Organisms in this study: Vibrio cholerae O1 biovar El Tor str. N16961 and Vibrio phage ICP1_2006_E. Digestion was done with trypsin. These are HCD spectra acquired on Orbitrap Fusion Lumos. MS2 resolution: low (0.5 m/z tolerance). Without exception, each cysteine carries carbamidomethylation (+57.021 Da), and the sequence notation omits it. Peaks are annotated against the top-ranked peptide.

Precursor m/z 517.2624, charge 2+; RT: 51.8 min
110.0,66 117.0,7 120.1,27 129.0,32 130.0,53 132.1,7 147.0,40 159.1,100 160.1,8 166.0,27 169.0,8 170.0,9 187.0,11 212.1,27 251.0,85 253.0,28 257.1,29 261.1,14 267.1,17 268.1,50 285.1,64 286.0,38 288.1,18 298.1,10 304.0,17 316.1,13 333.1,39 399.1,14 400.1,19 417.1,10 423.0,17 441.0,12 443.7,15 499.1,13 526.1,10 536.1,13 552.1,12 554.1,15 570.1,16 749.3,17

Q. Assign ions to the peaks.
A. [(110.0, "immonium H"), (129.0, "y1-18"), (130.0, "y1-17"), (147.0, "y1"), (159.1, "immonium W"), (257.1, "a2"), (267.1, "b2-18"), (285.1, "b2"), (316.1, "y2-17"), (333.1, "y2"), (400.1, "b3"), (443.7, "y7(2+)"), (570.1, "b5-18"), (749.3, "y6")]

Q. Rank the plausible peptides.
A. FHDSTLWK, 99%